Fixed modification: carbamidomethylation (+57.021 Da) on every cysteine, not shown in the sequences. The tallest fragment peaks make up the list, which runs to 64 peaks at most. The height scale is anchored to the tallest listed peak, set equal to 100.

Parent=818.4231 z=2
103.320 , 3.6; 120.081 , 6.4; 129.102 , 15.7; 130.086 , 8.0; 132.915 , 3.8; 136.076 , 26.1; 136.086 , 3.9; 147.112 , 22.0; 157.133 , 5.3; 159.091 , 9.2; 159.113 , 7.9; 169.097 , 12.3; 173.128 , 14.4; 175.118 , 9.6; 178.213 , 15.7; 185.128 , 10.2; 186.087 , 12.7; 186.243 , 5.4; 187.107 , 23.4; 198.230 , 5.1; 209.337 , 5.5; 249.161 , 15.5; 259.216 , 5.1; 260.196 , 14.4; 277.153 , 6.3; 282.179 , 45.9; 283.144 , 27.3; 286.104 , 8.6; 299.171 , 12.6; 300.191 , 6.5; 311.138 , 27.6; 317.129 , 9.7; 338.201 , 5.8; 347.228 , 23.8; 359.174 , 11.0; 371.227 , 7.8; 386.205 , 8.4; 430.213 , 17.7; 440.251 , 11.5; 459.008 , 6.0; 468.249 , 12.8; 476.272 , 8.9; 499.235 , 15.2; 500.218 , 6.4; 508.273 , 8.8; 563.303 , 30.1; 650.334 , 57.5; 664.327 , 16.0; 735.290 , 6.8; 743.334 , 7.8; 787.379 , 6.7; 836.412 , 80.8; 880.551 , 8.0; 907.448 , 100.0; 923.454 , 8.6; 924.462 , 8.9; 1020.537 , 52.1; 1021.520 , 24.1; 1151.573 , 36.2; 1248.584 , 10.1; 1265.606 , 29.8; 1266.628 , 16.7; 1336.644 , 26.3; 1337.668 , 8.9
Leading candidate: VSIANMLAWSSESIK, probability 99%
Theoretical neutral mass: 1634.8338 Da; Intensity explained: 67%; Bonds covered: 13 of 14; Observed mass: 1634.832 Da; Order not shown by the fragments: V1-S2
Fragment assignments:
  907.448 y8+
  836.412 y7+
  650.334 y6+
  1020.537 y9+
  282.179 b3-H2O+
  1151.573 y10+
  563.303 y5+
  1265.606 y11+
  1336.644 y12+
  347.228 y3+
  187.107 b2+
  147.112 y1+
  430.213 int IANM
  129.102 y1-H2O+
  260.196 y2+
  468.249 b5-NH3+
  186.087 int AN
  299.171 int IAN
  169.097 b2-H2O+
  359.174 int NML
  185.128 int IA
  1248.584 y11-NH3+
  317.129 int ANM
  159.091 Imm-W
  476.272 y4+
  386.205 int SIAN
  130.086 y1-NH3+
  159.113 a2+
  371.227 b4+
  300.191 b3+
  157.133 int IA-CO

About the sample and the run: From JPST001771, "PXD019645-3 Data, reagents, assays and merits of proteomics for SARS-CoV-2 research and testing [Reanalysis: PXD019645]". Cell lysates digested, peptides fractionated into many fractions (possibly stable isotope labelled), analysed by LC-MS/MS on an Orbitrap Fusion Lumos; reanalysed with MaxQuant. Sample conditions: material: cells. The enzyme used for digestion was trypsin. Instrument | Orbitrap Fusion Lumos.